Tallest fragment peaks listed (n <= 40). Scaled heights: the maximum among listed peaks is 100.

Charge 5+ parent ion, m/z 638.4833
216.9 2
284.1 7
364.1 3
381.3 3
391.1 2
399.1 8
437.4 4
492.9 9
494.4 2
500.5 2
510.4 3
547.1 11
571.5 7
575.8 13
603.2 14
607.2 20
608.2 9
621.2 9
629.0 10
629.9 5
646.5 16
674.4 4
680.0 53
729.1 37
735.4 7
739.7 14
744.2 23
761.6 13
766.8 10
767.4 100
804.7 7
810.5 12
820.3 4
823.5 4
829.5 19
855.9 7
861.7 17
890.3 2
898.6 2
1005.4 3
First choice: SEFNEPGEDFTEVHQNWNAHSSASEHAK[Label:2H(4)], probability 0.90
Modifications: a SILAC label on K28
Calculated mass: 3187.3806 Da
Explained intensity: 61%
Cleavages seen: 9 of 27
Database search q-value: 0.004
Source protein: H/ACA ribonucleoprotein complex non-core subunit NAF1 (NAF1, Q96HR8)
Taxon: Homo sapiens
Fragment assignments: 364.1 b3+ | 603.2 y16+++ | 607.2 b5+ | 608.2 b5+ iso1 | 646.5 y6+ | 680.0 y18+++ | 729.1 y19+++ | 761.6 b7+ | 767.4 y20+++ | 829.5 y22+++ | 861.7 y23+++ | 1005.4 b9+

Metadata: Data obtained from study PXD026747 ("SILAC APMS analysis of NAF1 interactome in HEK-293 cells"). Sample from Homo sapiens. Sample conditions: strain: Flp-In T-REx 293; material: cells; time: 3 h induction. Enzyme used for proteolysis: trypsin. Acquired on LTQ Orbitrap Elite. Expect fragment mass errors of up to 0.5 m/z.